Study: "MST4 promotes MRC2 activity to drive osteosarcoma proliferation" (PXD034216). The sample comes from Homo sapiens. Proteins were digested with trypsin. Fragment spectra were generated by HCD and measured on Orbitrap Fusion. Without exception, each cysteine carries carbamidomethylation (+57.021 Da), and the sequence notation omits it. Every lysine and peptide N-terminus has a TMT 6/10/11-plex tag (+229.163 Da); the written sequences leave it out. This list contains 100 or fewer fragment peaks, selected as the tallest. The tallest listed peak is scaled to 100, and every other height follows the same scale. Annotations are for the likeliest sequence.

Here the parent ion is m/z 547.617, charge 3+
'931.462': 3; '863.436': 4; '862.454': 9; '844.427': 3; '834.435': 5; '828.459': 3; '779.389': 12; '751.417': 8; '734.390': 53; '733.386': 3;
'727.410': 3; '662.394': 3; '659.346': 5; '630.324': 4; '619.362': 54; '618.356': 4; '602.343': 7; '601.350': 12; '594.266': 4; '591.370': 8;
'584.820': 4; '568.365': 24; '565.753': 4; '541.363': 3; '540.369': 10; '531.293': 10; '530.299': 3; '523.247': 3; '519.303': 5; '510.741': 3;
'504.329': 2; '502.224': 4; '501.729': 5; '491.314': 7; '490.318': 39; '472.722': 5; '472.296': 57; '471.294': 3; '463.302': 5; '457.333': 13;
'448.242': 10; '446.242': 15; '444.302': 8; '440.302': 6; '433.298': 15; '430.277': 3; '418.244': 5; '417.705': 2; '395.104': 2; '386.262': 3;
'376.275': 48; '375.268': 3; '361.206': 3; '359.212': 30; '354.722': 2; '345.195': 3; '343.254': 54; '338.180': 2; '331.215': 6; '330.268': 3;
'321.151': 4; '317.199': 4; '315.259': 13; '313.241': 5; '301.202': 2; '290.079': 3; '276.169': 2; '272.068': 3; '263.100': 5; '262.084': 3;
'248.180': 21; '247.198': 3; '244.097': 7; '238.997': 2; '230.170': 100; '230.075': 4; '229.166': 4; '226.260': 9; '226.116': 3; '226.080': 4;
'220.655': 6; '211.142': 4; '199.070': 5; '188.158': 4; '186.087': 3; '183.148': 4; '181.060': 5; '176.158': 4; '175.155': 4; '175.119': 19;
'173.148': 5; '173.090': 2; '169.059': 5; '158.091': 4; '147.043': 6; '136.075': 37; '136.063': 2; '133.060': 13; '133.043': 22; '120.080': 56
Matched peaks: 376.275 y1 +K | 490.318 y2 +N | 779.389 y4 +CE | 359.212 b1 +E | 472.296 b2 +L | 619.362 b3 +F | 734.390 b4 +D | 862.454 b5 +Q | 601.350 b3-H2O | 331.215 a1 | 444.302 a2 | 591.370 a3 | 120.080 Imm-F | 133.043 Imm-C(cam) | 230.170 tag ion
Rank 1: ELFDQCENK
Confidence: 0.99
Formula: C65[13C]8H115N15[15N]2O23S
Theoretical neutral mass: 1639.8282 Da
Source protein: ADP-ribosylation factor-binding protein GGA3 (GGA3, Q9NZ52)
Residues: 250-258
Taxon: Homo sapiens
Observed mass: 1639.829 Da